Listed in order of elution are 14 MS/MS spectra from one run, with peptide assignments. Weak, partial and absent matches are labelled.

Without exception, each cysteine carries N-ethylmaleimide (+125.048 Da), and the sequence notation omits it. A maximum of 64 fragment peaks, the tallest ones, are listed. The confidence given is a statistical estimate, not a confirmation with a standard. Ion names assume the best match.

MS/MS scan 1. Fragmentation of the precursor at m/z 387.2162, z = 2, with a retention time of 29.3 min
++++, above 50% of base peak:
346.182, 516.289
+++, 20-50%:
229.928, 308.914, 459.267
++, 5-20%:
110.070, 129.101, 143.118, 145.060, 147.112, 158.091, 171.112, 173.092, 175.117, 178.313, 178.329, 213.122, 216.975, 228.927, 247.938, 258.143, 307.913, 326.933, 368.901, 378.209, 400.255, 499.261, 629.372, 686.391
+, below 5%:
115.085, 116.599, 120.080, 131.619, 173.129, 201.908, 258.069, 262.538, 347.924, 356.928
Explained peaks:
175.117 y1 +R
346.182 y4 +GGG
459.267 y5 +L
516.289 y6 +G
629.372 y7 +L
686.391 y8 +G
145.060 b2 +SG
258.143 b3 +L
158.091 y1-NH3
499.261 y6-NH3
378.209 parent-H2O^2
143.118 int. GL-CO
171.112 int. GL
Shortlist:
1) SGLGLGGGR (0.99)
Stretches of unproven order: none

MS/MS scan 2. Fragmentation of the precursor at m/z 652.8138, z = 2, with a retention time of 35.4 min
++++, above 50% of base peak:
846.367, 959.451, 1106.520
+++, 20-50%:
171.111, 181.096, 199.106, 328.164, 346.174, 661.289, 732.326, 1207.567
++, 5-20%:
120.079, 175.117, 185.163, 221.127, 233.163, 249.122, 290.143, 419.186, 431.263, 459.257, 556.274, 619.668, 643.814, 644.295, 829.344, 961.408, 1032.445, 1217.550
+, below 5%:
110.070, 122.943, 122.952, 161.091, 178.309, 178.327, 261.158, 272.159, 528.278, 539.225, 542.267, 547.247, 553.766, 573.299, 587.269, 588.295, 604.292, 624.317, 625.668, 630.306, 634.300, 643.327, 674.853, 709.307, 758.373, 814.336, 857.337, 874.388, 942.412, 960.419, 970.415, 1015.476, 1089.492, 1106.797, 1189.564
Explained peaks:
175.117 y1 +R
290.143 y2 +D
419.186 y3 +E
547.247 y4 +Q
661.289 y5 +N
732.326 y6 +A
846.367 y7 +N
959.451 y8 +I
1106.520 y9 +F
553.766 y9^2
1207.567 y10 +T
604.292 y10^2
199.106 b2 +PT
346.174 b3 +F
459.257 b4 +I
573.299 b5 +N
758.373 b7 +AN
1015.476 b9 +QE
829.344 y7-NH3
942.412 y8-NH3
1089.492 y9-NH3
1189.564 y10-H2O
181.096 b2-H2O
328.164 b3-H2O
556.274 b5-NH3
171.111 a2
431.263 a4
643.814 parent-H2O^2
644.295 parent-NH3^2
221.127 int. TF-CO
233.163 int. FI-CO
249.122 int. TF
261.158 int. FI
120.079 immonium F
Shortlist:
1) PTFINANQEDR (0.99)
Stretches of unproven order: none

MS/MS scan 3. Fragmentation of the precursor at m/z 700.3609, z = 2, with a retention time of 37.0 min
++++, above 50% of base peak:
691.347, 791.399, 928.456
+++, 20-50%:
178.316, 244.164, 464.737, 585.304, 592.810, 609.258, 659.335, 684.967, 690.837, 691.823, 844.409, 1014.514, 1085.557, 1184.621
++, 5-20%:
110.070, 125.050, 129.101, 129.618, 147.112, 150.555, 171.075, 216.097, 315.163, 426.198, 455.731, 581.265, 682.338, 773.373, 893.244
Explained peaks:
147.112 y1 +K
659.335 y6
773.373 y7 +N
844.409 y8 +A
1014.514 y10 +GL
1085.557 y11 +A
1184.621 y12 +V
592.810 y12^2
216.097 b2 +QS
315.163 b3 +V
129.101 y1-H2O
426.198 b5-NH3
691.347 parent-H2O^2
Shortlist:
1) QSVAGLANPTDAQK (0.99)
Stretches of unproven order: Q1-S2, G5-L6, P9-Q13

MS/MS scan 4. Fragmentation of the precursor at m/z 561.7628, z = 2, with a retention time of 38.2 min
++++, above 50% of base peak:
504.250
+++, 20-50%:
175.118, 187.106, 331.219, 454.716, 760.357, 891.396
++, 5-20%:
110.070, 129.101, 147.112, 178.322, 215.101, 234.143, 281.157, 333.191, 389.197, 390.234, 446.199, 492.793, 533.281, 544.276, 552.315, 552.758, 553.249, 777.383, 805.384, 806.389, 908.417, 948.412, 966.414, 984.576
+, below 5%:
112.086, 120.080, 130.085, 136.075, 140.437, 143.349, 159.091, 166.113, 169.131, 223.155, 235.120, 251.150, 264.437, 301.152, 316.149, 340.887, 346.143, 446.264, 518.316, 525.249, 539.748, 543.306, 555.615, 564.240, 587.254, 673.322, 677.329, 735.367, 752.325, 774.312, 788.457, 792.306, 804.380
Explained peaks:
175.118 y1 +R
331.219 y2 +R
281.157 y4^2 +TE
777.383 y6 +SE
389.197 y6^2
908.417 y7 +M
454.716 y7^2
504.250 y8^2 +V
215.101 b2 +DV
346.143 b3 +M
792.306 b7
948.412 b8 +R
543.306 y4-H2O
544.276 y4-NH3
673.322 y5-NH3
760.357 y6-NH3
891.396 y7-NH3
446.199 y7-NH3^2
187.106 a2
552.758 parent-H2O^2
553.249 parent-NH3^2
112.086 immonium R-NH3
Shortlist:
1) DVMSETERR (0.99)
Stretches of unproven order: S4-E5, T6-E7

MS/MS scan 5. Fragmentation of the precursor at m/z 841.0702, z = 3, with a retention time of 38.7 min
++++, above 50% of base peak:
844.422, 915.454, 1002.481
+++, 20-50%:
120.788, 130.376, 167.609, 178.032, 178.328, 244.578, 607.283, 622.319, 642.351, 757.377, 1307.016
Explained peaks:
642.351 y6
757.377 y7 +N(deam)
844.422 y8 +S
915.454 y9 +A
1002.481 y10 +S
Shortlist:
1) TTTSTPRPSTDSSSLSASN(deam)GAPLER (0.60)
2) another sequence or form (0.40)

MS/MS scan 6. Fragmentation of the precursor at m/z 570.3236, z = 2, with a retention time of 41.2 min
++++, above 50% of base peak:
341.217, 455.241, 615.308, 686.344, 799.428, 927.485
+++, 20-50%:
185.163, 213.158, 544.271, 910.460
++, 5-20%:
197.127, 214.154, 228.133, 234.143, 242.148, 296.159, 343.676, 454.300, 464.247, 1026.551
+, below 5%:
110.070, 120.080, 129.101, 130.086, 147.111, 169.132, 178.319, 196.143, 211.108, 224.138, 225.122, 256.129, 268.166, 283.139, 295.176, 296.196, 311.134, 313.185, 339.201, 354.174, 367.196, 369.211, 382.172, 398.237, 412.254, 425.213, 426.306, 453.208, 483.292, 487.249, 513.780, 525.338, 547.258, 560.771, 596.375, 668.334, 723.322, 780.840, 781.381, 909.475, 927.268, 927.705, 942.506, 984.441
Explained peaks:
147.111 y1 +K
234.143 y2 +S
487.249 y5 +N(-nh3)GV
544.271 y6 +G
615.308 y7 +A
686.344 y8 +A
343.676 y8^2
799.428 y9 +I
927.485 y10 +Q
464.247 y10^2
1026.551 y11 +V
513.780 y11^2
213.158 b2 +IV
341.217 b3 +Q
454.300 b4 +I
525.338 b5 +A
596.375 b6 +A
129.101 y1-H2O
130.086 y1-NH3
668.334 y8-H2O
909.475 y10-H2O
910.460 y10-NH3
455.241 y10-H2O^2
185.163 a2
426.306 a4
214.154 int. QI-CO
228.133 int. VQ
242.148 int. QI
311.134 int. GN(-nh3)GV
313.185 int. QIA
412.254 int. VQIA
Shortlist:
1) IVQIAAGN(-nh3)GVSK (0.70)
2) another sequence or form (0.30)

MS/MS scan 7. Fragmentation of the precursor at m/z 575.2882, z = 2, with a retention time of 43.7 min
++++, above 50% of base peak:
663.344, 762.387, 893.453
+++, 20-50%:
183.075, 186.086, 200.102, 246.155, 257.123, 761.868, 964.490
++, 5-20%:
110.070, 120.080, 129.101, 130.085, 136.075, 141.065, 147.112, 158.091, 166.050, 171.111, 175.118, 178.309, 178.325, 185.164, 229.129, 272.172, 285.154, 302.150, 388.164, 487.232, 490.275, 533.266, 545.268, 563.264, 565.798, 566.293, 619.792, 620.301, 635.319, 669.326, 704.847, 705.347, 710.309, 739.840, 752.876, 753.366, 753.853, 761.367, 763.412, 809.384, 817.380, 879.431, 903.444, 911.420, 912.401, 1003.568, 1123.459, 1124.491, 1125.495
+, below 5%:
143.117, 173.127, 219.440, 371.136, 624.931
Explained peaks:
566.293 y4
663.344 y5 +P
893.453 y7 +MV
964.490 y8 +A
186.086 b2 +NA
257.123 b3 +A
388.164 b4 +M
487.232 b5 +V
371.136 b4-NH3
158.091 a2
229.129 a3
302.150 int. AMV
136.075 immonium Y
Shortlist:
1) NAAMVPVREY (0.99)
Stretches of unproven order: N1-A2, V7-Y10

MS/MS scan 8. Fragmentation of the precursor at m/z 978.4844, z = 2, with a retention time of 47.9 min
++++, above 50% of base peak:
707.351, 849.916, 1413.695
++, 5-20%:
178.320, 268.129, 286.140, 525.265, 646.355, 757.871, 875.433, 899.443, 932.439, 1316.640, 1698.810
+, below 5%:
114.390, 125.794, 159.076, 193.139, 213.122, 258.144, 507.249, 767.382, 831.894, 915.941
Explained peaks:
646.355 y6
932.439 y10
1316.640 y14
1413.695 y15 +P
707.351 y15^2
757.871 y16^2 +T
1698.810 y18 +PS
849.916 y18^2
899.443 y19^2 +V
159.076 b2 +SA
258.144 b3 +V
507.249 y11-H2O^2
525.265 b6-H2O
268.129 int. PST-H2O
286.140 int. PST
Shortlist:
1) SAVPSTPPTSVGGGDGLAETR (0.90)
Stretches of unproven order: S1-A2, P4-S5, P8-V11, G12-D15, G16-R21

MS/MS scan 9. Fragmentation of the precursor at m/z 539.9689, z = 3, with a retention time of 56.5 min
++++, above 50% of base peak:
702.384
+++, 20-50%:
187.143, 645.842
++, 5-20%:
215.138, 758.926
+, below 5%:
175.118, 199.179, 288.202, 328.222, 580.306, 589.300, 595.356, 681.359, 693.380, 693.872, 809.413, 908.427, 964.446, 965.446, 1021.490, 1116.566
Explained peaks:
175.118 y1 +R
288.202 y2 +I
580.306 y4 +YE
681.359 y5 +T
809.413 y6 +Q
1021.490 y8 +PD
589.300 y9^2 +R
645.842 y10^2 +I
702.384 y11^2 +L
758.926 y12^2 +L
215.138 b2 +TL
328.222 b3 +L
693.380 y11-H2O^2
693.872 y11-NH3^2
187.143 a2
Shortlist:
1) TLLIRPDQTYEIR (0.99)
Stretches of unproven order: P6-D7, Y10-E11

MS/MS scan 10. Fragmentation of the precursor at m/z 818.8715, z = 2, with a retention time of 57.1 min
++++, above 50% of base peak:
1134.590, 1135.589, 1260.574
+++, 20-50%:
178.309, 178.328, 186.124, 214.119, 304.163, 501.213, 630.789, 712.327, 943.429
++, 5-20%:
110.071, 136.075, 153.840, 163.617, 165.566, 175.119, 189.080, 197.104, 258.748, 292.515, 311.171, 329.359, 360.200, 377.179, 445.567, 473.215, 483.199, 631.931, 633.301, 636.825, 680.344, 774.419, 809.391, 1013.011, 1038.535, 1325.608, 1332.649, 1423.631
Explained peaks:
175.119 y1 +R
360.200 y4 +GAG
633.301 y7 +TGD
943.429 y9 +YF
1260.574 y12 +PGY
630.789 y12^2
1423.631 y13 +Y
712.327 y13^2
214.119 b2 +NV
377.179 b3 +Y
186.124 a2
136.075 immonium Y
Shortlist:
1) NVYPGYYFTGDGAGR (0.90)
Stretches of unproven order: N1-V2, P4-Y6, Y7-F8, T9-D11, G12-G14

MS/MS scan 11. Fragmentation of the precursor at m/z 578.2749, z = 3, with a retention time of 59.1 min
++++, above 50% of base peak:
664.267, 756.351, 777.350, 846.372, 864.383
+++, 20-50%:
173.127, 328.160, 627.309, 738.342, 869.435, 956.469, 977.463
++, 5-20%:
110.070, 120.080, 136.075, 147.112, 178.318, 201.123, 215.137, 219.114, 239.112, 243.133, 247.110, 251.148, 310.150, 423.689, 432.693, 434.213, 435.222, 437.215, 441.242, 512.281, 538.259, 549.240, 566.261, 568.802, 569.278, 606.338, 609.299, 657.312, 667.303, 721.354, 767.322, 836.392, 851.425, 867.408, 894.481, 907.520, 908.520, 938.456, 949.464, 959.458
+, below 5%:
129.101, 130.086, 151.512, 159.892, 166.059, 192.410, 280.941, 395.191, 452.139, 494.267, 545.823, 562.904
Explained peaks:
328.160 y3 +HTA
441.242 y4 +I
512.281 y5 +A
627.309 y6 +D
756.351 y7 +E
869.435 y8 +L
435.222 y8^2
956.469 y9 +S
434.213 b3 +RYN
549.240 b4 +D
664.267 b5 +D
777.350 b6 +L
864.383 b7 +S
432.693 b7^2
977.463 b8 +L
310.150 y3-H2O
494.267 y5-H2O
609.299 y6-H2O
738.342 y7-H2O
851.425 y8-H2O
938.456 y9-H2O
846.372 b7-H2O
423.689 b7-H2O^2
959.458 b8-H2O
836.392 a7
173.127 int. LS-CO
201.123 int. LS
215.137 int. LE-CO
239.112 int. HT
243.133 int. LE
251.148 int. IH
437.215 int. DAIH
110.070 immonium H
136.075 immonium Y
Shortlist:
1) RYNDDLSLEDAIHTA (0.99)
Stretches of unproven order: R1-N3, H13-A15

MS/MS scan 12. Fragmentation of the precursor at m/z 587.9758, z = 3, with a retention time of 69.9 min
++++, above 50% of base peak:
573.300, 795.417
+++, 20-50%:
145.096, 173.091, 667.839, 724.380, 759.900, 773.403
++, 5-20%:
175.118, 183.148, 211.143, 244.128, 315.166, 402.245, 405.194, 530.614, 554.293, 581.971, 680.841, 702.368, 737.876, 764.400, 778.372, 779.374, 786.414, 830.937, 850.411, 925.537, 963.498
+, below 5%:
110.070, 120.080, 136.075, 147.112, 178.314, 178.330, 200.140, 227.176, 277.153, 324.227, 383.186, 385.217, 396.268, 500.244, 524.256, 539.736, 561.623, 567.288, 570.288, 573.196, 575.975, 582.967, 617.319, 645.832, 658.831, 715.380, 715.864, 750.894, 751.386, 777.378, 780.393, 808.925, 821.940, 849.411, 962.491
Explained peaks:
175.118 y1 +R
402.245 y3 +NL
963.498 y8
617.319 y11^2 +AQA
667.839 y12^2 +T
724.380 y13^2 +I
759.900 y14^2 +A
795.417 y15^2 +A
530.614 y15^3
830.937 y16^2 +A
554.293 y16^3
173.091 b2 +TA
244.128 b3 +A
315.166 b4 +A
385.217 y3-NH3
849.411 y7-NH3
658.831 y12-H2O^2
715.380 y13-H2O^2
715.864 y13-NH3^2
750.894 y14-H2O^2
751.386 y14-NH3^2
786.414 y15-H2O^2
145.096 a2
581.971 parent-H2O^3
Shortlist:
1) TAAAITAQAPVLVDNLR, carrying a calcium ion in place of two protons (+37.947 Da) at an undetermined site (0.90)

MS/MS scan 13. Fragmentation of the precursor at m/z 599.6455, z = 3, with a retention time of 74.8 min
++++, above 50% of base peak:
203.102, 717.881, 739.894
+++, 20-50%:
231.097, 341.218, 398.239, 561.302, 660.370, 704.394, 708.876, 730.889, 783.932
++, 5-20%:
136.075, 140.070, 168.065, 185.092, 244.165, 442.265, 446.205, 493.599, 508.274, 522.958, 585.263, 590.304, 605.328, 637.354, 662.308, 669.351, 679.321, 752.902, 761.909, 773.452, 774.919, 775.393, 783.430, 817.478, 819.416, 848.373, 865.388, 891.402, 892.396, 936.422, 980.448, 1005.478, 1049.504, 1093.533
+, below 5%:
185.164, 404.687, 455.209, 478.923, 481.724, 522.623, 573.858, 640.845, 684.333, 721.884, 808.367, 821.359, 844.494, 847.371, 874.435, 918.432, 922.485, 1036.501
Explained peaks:
244.165 y2 +PK
341.218 y3 +P
442.265 y4 +T
605.328 y5 +Y
704.394 y6 +V
817.478 y7 +I
231.097 b2 +TE
808.367 b7
980.448 b9 +TA
1093.533 b10 +I
774.919 y14-H2O^2
637.354 b6-H2O
891.402 b8-H2O
203.102 a2
679.321 int. PTLIE(al)T
136.075 immonium Y
Shortlist:
1) TEPTLIETAIVYTPPK plus an aluminium ion in place of three protons (+23.958 Da), site not determined (0.90)

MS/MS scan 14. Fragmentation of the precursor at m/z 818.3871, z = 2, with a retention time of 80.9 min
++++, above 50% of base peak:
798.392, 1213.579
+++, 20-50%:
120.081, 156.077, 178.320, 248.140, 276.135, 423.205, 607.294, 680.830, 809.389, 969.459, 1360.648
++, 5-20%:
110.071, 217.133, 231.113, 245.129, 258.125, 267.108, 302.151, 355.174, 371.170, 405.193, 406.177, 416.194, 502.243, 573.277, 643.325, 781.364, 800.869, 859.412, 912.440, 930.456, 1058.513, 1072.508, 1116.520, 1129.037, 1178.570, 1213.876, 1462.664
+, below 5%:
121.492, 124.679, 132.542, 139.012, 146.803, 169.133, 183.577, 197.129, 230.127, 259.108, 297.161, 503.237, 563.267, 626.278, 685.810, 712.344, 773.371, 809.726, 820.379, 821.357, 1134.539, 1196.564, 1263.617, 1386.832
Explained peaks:
156.077 y1 +H
355.174 y3 +AQ
502.243 y4 +F
573.277 y5 +A
798.392 y7 +PQ
912.440 y8 +N
969.459 y9 +G
1116.520 y10 +F
1213.579 y11 +P
607.294 y11^2
1360.648 y12 +F
680.830 y12^2
276.135 b2 +QF
423.205 b3 +F
1134.539 b10
267.108 y2-NH3
781.364 y7-NH3
258.125 b2-H2O
259.108 b2-NH3
405.193 b3-H2O
406.177 b3-NH3
820.379 b7-H2O
248.140 a2
809.389 parent-H2O^2
217.133 int. FP-CO
245.129 int. FP
302.151 int. PFG
416.194 int. PFGN
643.325 int. PQAFAQ
110.071 immonium H
120.081 immonium F
Shortlist:
1) QFFPFGNPQAFAQH (0.99)
Stretches of unproven order: Q1-F2, P8-Q9, A12-Q13

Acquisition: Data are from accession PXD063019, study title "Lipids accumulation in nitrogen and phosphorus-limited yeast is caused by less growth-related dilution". Organisms in this study: Yarrowia lipolytica and Rhodotorula toruloides. Sample conditions: strain: IFO0880; material: cells; method: label-free data-dependent acquisition, Orbitrap Fusion Lumos. Enzyme: trypsin. Fragmentation was done with HCD.